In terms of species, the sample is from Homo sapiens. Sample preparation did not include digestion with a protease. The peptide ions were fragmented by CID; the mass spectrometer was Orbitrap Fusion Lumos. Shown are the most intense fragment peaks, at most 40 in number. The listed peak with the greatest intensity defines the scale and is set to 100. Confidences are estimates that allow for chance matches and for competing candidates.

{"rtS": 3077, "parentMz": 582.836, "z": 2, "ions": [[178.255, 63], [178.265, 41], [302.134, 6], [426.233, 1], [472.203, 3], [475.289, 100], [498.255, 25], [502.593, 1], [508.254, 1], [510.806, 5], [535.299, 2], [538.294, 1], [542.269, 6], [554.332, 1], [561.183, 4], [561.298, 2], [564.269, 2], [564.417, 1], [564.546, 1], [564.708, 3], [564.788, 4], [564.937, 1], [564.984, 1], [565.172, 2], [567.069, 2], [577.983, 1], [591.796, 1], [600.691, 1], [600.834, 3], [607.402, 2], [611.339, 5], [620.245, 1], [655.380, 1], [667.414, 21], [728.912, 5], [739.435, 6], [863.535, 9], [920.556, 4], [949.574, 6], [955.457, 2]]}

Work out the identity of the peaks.
302.134 y3 | 498.255 y5 | 611.339 y6 | 739.435 y7 | 949.574 y9 | 475.289 y9++ | 510.806 y10++ | 426.233 b5 | 554.332 b6 | 667.414 b7 | 863.535 b9 | 920.556 b10

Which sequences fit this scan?
1. SGAPIKIPVGPE (confidence 99%)